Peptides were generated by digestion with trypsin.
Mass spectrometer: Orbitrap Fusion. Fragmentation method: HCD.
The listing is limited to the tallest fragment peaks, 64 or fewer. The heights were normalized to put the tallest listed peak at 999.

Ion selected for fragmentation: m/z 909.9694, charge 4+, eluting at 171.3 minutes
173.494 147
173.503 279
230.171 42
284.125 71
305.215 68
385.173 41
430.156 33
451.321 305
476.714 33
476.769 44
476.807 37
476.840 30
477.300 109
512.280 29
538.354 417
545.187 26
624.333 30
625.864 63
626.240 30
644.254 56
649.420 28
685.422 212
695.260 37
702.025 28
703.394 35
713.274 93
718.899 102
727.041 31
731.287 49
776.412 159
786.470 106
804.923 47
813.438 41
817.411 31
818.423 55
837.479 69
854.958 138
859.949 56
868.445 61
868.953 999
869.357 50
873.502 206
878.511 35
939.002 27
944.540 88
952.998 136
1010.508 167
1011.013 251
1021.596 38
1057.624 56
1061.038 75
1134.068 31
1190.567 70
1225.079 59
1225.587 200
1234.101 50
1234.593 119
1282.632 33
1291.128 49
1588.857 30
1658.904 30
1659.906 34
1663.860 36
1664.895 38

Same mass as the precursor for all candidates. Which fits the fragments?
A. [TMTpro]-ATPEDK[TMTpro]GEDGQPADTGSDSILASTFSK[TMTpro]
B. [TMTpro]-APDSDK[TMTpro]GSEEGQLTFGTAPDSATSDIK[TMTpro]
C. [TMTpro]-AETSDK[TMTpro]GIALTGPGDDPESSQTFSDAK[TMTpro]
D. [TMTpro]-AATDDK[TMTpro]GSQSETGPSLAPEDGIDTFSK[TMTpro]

A: [TMTpro]-ATPEDK[TMTpro]GEDGQPADTGSDSILASTFSK[TMTpro]. Matched b and y ions by option: 20 for A, 1 for B, 1 for C and 4 for D.

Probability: 0.99
Annotation:
  284.125 PAD internal
  305.215 whole tag
  385.173 PADT internal
  430.156 EDGQ internal
  451.321 y1+
  477.300 b2+
  538.354 y2+
  625.864 b6++
  685.422 y3+
  703.394 b4+
  718.899 b8++
  776.412 b9++
  786.470 y4+
  804.923 b10++
  818.423 b5+
  859.949 b11-H2O++
  868.953 b11++
  873.502 y5+
  944.540 y6+
  952.998 b13++
  1010.508 b14++
  1011.013 b14++ 13C
  1057.624 y7+
  1061.038 b15++
  1190.567 b18++
  1225.079 b19-H2O++
  1225.587 b19-NH3++
  1234.101 b19++
  1234.593 b19++ 13C